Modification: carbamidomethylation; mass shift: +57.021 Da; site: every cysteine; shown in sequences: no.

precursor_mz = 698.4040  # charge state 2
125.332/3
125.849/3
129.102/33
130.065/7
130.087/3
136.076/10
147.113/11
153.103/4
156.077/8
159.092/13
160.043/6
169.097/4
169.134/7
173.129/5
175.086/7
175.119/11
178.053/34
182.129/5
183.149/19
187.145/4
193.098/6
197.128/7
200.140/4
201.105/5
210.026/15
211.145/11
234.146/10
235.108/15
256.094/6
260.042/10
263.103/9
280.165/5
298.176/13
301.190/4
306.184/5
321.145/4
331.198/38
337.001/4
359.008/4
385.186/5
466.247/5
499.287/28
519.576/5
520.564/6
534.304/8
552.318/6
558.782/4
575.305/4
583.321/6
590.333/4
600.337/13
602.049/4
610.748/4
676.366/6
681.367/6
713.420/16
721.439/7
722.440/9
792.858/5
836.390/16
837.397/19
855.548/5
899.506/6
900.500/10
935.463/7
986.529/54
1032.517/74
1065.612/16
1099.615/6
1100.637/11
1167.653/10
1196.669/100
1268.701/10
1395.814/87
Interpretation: KAPLSWLTPAPSK
ID confidence: almost certain
Chemical formula: C66H106N16O17
Mass error: +0.9 ppm
Intensity explained: 40%
Bonds covered: 10 of 12
Protein's organism: Mus musculus
Precursor neutral mass: 1394.793 Da
Annotated peaks:
147.113 → y1
234.146 → y2
331.198 → y3
499.287 → y5
600.337 → y6
713.420 → y7
899.506 → y8
986.529 → y9
1099.615 → y10
1196.669 → y11
200.140 → b2
1065.612 → b10
129.102 → y1-H2O
130.087 → y1-NH3
590.333 → y11-NH3²⁺
182.129 → b2-H2O
280.165 → b3-NH3
298.176 → internal-PLS
159.092 → immonium W

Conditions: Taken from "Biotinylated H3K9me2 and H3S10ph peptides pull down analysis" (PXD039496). Organism: Mus musculus. Mouse spermatogonial stem cells were differentiated in vitro for 48 h by co-culture with testicular somatic cells, and lysates were used for pull-down with biotinylated histone H3 peptides. Unmodified H3, H3K9me2 and H3S10ph peptide baits (three replicates each) were compared to identify modification-specific binding proteins. Sample conditions: strain: EGFP-SSC cell line; material: spermatogonial stem cell lysate; treatment: H3S10ph peptide bait; time: 48 h differentiation co-culture; extract: biotin-streptavidin peptide pull-down, on-bead digest. Protease for the digest: trypsin. Acquired on Orbitrap Fusion Lumos. Fragment m/z values are singly charged equivalents where a charge could be assigned, and as recorded otherwise.